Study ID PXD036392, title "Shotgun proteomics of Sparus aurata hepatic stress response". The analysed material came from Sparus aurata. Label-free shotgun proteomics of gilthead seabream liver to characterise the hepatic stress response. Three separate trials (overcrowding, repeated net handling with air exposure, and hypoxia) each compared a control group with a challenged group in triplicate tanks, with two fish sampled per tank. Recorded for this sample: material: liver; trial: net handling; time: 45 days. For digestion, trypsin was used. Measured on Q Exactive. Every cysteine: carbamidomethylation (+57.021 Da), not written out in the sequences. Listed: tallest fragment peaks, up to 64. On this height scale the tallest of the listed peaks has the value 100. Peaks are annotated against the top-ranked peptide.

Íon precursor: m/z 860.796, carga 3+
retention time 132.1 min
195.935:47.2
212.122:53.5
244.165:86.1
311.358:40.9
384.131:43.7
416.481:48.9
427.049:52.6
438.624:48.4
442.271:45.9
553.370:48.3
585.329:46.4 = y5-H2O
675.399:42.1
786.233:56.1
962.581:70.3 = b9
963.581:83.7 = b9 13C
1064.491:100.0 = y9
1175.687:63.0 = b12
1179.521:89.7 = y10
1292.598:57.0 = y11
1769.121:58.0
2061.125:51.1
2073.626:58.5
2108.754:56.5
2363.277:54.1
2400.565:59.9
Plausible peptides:
- VNPSRLPVVVGGLLDVDCSEDVIK (60%)
Measured neutral mass: 2579.366 Da